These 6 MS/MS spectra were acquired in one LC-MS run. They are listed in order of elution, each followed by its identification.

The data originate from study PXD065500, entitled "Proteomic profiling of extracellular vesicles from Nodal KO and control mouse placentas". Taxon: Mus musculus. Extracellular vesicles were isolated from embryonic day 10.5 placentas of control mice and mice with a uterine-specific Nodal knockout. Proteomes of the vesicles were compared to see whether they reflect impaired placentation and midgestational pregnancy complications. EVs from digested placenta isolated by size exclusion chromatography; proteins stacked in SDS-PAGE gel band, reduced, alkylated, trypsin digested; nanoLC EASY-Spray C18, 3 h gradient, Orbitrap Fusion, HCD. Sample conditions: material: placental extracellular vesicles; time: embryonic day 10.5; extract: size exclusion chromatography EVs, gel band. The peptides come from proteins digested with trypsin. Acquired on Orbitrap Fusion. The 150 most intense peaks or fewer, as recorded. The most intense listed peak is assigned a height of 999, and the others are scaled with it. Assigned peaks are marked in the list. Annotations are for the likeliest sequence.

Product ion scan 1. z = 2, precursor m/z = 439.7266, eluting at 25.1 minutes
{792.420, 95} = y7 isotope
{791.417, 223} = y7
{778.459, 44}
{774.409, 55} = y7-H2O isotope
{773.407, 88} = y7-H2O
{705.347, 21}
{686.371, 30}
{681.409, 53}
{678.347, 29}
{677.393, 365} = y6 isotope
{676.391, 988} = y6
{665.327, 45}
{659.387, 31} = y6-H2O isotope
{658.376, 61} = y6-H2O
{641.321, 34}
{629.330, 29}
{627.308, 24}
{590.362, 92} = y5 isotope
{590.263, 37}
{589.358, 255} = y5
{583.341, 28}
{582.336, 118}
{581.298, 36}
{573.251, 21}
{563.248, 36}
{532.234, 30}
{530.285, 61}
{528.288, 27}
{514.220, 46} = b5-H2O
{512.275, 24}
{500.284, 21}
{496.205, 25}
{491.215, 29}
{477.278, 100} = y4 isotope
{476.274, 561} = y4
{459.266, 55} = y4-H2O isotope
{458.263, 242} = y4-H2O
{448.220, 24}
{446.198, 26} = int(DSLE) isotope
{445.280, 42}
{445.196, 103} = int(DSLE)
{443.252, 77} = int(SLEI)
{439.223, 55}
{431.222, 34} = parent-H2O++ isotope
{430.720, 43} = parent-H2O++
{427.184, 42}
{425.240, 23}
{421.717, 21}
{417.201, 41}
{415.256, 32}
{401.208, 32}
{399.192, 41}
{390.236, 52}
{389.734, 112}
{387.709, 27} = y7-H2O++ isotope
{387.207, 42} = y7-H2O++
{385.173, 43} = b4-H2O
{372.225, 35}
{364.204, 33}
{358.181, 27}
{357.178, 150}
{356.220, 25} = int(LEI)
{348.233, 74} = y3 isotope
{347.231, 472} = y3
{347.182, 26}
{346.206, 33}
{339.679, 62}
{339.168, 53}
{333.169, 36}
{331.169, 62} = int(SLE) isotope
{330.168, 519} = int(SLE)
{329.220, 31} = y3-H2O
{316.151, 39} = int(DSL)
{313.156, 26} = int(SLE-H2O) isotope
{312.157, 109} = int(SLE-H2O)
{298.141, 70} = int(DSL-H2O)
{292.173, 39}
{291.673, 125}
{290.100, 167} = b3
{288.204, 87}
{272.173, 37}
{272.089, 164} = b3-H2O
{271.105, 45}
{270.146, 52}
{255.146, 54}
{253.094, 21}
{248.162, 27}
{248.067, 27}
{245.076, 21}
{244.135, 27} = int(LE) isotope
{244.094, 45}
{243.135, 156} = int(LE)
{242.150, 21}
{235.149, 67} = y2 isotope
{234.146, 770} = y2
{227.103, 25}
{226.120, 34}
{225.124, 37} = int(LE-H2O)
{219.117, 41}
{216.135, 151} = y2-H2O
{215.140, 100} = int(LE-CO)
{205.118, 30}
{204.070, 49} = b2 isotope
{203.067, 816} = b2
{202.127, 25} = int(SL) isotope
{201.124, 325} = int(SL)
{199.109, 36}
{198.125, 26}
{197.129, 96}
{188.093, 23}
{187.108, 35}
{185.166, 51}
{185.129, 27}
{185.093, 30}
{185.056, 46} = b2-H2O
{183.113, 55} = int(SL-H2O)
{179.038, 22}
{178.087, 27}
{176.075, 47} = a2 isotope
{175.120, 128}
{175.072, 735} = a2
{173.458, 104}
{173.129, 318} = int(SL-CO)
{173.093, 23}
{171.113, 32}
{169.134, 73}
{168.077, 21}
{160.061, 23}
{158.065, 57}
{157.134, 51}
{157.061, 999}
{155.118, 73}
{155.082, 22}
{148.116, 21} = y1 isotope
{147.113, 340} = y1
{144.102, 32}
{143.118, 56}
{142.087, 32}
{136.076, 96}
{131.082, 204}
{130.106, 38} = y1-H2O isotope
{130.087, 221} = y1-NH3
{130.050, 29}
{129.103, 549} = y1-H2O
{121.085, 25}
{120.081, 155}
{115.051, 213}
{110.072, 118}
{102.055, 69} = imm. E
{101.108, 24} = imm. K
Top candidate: SDSLEISK
Conf.: very high, 99%
PTMs: none; Formula: C36H63N9O16; Calculated mass: 877.4393 Da; Backbone bonds with an ion: 7 of 7; Residues the ladder does not order: none

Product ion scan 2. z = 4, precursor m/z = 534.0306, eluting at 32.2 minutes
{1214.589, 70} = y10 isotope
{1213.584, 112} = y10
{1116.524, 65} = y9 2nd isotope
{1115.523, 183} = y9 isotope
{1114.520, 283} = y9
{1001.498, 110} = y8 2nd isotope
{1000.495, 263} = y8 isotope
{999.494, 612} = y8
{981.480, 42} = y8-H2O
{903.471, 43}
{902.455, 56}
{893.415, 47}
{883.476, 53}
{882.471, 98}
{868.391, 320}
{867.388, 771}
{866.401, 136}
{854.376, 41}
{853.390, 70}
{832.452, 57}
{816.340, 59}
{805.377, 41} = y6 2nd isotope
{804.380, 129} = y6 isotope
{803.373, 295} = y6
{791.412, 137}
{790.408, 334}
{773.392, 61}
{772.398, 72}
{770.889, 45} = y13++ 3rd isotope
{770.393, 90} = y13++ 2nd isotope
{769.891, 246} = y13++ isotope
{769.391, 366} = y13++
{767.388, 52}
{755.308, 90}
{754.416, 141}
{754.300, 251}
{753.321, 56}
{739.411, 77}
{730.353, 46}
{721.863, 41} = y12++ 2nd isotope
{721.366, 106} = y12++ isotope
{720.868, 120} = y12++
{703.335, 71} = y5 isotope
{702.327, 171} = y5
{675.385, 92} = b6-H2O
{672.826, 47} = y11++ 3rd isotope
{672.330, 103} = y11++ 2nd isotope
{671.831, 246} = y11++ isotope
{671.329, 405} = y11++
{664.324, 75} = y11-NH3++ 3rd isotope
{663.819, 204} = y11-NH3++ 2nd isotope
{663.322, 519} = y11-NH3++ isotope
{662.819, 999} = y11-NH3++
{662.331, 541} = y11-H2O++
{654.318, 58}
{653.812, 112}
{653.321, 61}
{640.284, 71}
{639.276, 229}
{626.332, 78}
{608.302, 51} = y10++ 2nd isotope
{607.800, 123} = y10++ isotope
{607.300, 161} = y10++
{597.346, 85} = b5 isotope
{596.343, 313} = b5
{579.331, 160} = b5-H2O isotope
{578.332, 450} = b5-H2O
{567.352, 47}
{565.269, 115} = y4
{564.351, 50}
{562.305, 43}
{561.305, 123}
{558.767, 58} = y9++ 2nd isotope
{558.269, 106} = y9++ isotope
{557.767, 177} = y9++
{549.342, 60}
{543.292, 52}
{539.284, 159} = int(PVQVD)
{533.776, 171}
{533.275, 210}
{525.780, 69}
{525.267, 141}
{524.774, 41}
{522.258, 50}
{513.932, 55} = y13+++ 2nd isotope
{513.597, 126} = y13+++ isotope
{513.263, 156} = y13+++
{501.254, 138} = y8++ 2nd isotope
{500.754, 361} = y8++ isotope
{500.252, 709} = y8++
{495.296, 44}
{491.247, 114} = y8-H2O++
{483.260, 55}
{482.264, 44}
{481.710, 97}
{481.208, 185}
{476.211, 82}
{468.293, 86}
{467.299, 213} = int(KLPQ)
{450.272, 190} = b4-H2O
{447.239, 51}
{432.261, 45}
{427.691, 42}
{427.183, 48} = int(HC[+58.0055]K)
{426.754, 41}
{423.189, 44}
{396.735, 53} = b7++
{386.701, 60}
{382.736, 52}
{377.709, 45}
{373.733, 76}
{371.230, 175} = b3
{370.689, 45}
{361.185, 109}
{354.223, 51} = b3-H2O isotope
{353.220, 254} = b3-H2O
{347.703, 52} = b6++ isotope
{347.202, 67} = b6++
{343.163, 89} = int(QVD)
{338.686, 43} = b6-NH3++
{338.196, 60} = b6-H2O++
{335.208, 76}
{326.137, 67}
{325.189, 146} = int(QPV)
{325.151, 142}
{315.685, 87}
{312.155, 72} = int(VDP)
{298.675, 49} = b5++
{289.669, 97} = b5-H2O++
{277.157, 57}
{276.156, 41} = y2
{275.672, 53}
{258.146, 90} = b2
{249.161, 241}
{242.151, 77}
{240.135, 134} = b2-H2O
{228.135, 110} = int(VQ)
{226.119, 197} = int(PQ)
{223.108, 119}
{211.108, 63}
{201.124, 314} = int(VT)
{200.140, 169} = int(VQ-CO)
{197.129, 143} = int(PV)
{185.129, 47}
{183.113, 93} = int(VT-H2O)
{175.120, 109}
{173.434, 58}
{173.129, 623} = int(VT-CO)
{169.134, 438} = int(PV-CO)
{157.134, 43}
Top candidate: EKLPQPVQVDPVTHC[+58.0055]KEK
Conf.: high, 90%

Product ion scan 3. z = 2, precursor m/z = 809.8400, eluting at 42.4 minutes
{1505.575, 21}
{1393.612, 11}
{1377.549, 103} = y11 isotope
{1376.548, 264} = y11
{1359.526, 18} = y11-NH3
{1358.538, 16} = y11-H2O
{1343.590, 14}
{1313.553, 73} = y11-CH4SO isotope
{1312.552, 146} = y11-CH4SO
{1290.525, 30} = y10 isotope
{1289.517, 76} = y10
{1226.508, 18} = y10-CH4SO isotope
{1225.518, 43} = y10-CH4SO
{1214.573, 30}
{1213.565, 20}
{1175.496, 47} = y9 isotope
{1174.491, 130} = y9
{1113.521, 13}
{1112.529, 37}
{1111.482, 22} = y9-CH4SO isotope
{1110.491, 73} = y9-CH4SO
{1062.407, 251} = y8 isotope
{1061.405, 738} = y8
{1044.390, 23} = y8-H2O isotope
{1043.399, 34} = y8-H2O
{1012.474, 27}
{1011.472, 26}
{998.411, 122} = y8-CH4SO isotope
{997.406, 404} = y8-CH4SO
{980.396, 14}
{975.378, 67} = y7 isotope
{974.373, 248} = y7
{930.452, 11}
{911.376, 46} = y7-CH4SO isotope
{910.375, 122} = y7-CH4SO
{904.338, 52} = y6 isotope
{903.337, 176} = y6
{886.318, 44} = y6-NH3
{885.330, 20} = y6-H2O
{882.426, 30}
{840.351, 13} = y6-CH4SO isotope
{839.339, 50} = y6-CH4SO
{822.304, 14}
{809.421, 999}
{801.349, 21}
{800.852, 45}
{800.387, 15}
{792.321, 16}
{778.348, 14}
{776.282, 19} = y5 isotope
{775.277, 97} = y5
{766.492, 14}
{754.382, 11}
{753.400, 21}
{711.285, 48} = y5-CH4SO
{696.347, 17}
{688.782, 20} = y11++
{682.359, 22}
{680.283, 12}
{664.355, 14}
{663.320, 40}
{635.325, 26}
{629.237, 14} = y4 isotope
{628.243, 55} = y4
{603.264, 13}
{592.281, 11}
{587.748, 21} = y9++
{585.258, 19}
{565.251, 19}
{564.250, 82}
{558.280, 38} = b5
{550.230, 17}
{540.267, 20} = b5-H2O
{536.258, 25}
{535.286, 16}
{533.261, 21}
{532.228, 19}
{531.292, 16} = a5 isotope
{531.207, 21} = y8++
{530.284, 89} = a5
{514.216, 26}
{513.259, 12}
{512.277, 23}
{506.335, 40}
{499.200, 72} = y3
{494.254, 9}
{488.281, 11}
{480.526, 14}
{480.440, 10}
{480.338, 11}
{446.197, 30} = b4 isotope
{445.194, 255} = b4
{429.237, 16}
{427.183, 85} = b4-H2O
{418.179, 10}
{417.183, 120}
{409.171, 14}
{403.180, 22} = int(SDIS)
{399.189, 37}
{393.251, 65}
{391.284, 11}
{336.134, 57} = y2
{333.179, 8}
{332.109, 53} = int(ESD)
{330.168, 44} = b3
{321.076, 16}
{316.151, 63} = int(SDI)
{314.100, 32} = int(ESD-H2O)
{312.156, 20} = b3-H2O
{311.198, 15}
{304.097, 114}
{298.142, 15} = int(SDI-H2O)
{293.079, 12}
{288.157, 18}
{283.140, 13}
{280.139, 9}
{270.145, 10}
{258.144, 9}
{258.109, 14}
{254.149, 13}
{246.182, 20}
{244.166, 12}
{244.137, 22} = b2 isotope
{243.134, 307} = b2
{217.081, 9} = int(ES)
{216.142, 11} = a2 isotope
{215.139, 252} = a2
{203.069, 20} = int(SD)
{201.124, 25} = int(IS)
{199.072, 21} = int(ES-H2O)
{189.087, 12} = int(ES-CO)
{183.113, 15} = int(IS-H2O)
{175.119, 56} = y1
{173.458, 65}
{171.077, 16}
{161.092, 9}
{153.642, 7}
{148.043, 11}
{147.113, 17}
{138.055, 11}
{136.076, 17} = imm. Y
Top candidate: LESDISAQM[+15.9949]EYC[+58.0055]R
Conf.: high, 90%

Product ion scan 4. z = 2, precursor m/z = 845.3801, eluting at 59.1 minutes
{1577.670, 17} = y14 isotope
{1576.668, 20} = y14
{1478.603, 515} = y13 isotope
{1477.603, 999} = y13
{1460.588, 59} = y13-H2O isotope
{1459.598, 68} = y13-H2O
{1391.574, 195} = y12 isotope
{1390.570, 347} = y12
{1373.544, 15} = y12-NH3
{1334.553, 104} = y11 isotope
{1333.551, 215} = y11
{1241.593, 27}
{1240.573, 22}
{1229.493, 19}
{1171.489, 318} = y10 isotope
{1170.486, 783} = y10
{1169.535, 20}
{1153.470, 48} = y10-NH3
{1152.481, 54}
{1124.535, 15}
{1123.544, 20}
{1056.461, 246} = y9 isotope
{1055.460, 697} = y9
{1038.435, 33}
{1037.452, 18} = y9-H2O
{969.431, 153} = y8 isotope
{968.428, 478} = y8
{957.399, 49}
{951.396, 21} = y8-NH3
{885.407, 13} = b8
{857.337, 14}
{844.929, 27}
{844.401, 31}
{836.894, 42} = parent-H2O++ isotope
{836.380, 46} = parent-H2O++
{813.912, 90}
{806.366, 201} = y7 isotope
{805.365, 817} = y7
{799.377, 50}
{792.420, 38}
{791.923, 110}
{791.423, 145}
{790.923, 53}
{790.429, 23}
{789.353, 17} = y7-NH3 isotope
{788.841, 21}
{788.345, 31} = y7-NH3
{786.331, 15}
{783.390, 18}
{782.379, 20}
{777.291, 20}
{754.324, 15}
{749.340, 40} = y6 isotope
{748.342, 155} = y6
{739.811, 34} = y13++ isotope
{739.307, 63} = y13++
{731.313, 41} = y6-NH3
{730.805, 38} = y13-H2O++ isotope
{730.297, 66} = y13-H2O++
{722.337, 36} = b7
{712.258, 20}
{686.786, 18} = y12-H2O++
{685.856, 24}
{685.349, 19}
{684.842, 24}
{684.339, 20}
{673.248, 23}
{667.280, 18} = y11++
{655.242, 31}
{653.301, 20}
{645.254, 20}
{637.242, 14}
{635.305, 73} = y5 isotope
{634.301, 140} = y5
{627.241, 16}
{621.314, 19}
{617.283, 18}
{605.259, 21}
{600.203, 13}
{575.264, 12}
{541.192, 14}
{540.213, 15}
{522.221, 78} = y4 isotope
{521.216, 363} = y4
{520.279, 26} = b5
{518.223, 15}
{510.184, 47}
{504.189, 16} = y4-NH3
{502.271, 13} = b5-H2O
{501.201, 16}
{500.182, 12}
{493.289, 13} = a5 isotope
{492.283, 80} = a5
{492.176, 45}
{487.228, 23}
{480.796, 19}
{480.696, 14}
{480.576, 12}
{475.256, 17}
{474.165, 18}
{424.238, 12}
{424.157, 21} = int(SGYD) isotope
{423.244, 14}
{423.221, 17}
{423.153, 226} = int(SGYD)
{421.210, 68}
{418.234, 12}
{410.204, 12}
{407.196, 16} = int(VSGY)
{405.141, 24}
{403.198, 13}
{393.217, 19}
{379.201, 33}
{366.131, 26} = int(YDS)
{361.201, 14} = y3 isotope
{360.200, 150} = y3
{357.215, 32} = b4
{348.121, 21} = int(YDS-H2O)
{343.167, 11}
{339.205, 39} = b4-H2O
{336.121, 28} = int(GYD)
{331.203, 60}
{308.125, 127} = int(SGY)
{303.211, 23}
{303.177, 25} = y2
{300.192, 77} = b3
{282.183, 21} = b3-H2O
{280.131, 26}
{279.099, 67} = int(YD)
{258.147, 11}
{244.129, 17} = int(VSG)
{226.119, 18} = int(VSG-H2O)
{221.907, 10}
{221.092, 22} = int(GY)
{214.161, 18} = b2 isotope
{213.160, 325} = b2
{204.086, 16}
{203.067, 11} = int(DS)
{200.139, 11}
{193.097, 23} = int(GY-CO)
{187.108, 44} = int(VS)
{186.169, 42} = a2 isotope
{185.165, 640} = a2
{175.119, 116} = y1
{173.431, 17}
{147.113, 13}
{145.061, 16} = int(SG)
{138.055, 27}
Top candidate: LVSGYDSYGNIC[+58.0055]GQR
Conf.: high, 90%

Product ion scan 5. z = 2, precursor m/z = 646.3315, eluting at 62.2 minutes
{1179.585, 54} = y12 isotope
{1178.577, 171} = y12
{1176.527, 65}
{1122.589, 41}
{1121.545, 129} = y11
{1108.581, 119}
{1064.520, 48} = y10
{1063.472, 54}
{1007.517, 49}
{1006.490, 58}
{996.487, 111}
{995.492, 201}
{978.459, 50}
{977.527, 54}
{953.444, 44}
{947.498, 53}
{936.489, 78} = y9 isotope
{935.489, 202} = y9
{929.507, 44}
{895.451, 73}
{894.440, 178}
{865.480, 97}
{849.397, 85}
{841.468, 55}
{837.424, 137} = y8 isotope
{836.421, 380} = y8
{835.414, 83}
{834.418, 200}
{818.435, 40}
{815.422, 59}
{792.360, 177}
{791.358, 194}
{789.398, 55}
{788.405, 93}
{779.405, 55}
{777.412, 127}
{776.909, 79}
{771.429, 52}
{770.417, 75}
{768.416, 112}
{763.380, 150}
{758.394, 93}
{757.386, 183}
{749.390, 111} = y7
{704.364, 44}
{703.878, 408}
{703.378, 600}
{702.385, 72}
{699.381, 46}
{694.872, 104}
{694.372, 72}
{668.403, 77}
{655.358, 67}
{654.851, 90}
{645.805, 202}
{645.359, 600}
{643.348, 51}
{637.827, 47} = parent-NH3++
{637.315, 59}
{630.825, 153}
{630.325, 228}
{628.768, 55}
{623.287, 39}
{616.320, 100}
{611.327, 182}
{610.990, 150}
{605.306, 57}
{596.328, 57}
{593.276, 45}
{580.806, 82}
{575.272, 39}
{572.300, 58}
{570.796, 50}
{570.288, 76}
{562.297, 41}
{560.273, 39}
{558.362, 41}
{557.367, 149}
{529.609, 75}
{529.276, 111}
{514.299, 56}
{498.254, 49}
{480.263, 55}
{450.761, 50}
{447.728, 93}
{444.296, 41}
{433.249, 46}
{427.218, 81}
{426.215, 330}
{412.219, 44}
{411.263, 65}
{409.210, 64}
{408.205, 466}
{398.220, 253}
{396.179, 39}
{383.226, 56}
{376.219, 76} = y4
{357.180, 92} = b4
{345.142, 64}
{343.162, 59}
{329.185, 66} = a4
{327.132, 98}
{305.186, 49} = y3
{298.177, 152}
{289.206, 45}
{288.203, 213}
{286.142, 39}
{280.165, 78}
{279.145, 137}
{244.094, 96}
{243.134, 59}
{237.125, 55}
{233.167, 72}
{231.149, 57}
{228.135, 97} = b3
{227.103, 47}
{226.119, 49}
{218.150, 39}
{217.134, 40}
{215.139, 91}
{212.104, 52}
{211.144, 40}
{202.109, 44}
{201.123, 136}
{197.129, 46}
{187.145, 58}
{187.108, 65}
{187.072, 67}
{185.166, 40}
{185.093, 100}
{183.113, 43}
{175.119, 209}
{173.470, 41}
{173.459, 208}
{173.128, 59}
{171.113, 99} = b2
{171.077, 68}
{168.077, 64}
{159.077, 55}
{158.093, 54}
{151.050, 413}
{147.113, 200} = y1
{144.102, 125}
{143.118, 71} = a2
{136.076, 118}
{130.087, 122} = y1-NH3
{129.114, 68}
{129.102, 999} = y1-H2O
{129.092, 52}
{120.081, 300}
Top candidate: LGGEVSC[+58.0055]LVAGTK
Conf.: high, 90%

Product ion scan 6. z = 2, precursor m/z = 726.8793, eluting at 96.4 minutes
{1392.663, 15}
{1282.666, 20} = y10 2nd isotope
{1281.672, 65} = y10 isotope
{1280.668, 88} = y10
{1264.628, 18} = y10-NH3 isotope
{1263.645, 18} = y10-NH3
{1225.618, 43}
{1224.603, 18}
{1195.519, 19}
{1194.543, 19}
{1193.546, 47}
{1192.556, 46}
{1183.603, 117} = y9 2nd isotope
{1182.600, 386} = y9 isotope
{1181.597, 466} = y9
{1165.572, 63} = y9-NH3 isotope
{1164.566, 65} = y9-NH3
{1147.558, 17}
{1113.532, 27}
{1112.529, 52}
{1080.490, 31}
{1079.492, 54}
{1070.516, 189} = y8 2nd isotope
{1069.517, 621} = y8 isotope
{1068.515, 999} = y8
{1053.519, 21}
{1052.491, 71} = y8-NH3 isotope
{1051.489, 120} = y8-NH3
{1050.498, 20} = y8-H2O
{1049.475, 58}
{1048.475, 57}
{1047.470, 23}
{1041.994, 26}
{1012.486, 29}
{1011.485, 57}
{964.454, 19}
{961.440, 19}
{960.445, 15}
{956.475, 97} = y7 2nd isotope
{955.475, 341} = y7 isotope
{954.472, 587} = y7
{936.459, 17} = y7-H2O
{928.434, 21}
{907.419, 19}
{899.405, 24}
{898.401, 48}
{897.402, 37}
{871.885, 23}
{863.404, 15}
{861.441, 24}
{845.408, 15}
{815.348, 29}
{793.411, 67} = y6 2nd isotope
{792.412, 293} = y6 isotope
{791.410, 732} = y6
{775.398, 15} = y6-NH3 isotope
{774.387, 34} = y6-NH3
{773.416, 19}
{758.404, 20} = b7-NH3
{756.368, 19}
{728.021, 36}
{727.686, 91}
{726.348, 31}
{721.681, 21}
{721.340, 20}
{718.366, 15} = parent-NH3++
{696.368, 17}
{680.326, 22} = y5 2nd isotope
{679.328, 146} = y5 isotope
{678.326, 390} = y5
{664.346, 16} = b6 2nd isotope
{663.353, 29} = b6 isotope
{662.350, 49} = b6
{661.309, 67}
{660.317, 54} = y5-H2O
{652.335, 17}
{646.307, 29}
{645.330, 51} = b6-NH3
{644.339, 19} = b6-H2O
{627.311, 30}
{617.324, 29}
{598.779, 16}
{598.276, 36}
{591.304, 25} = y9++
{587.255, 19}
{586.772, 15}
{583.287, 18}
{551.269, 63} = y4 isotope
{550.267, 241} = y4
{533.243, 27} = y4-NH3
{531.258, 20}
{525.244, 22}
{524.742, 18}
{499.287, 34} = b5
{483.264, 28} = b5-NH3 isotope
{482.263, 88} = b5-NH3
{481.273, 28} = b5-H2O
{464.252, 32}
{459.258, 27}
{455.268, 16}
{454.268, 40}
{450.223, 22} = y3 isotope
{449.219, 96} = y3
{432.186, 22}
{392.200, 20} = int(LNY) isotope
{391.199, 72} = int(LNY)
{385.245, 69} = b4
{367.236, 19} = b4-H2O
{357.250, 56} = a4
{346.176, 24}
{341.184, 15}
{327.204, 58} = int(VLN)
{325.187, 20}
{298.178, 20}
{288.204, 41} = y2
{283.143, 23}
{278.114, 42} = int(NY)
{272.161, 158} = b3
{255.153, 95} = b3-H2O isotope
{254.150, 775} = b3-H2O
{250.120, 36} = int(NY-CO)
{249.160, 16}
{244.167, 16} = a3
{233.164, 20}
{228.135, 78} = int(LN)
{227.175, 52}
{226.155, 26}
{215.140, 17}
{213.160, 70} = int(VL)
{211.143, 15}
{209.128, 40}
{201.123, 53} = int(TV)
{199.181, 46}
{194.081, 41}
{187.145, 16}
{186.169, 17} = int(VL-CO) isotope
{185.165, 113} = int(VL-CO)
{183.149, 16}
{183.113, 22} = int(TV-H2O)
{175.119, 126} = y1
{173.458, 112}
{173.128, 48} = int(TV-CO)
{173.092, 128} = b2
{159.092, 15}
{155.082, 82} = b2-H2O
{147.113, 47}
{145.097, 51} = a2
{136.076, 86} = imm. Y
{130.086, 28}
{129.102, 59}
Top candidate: ATVLNYLQTC[+58.0055]IR
Conf.: high, 90%